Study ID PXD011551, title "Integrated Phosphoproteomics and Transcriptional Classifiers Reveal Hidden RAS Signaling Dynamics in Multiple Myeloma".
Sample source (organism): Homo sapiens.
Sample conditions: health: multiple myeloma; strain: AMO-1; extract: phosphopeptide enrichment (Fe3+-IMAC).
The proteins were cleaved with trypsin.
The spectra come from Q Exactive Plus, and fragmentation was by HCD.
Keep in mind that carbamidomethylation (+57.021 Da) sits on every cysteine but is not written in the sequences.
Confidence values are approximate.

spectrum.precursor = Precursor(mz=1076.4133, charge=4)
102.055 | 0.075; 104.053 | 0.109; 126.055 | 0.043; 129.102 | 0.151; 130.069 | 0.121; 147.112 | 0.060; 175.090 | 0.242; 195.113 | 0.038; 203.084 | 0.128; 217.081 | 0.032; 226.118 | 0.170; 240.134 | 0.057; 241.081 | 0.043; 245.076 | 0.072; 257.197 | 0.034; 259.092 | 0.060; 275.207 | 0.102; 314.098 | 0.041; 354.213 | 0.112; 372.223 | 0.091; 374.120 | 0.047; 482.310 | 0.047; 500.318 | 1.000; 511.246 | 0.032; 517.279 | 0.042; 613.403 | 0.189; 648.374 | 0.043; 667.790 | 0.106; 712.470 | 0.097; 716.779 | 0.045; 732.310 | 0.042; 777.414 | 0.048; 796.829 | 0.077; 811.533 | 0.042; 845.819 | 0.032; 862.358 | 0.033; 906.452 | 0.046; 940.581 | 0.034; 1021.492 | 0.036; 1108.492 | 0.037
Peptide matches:
#1 MAPPPKEVEEDS[+79.9663]EDEEMS[+79.9663]EDEEDDSS[+79.9663]GEEVVIPQKK [less likely]
#2 MAPPPKEVEEDS[+79.9663]EDEEMSEDEEDDS[+79.9663]S[+79.9663]GEEVVIPQKK [less likely]
#3 MAPPPKEVEEDS[+79.9663]EDEEMS[+79.9663]EDEEDDS[+79.9663]SGEEVVIPQKK [less likely]
#4 MAPPPKEVEEDSEDEEMS[+79.9663]EDEEDDS[+79.9663]S[+79.9663]GEEVVIPQKK [less likely]
Too few site-determining ions to place the modification firmly.
Measured neutral mass: 4301.624 Da
Peak identities for the first candidate: E immonium at 102.055; M immonium at 104.053; y1-H2O at 129.102; y1 at 147.112; a2 at 175.090; internal PP at 195.113; b2 at 203.084; internal ED-CO at 217.081; internal PQ at 226.118; internal EE-H2O at 241.081; internal ED at 245.076; y2-H2O at 257.197; internal EE at 259.092; y2 at 275.207; internal PQK at 354.213; internal EED at 374.120; y4-H2O at 482.310; y4 at 500.318; y5 at 613.403; internal PPPKEV at 648.374; y6 at 712.470; y7 at 811.533; y8 at 940.581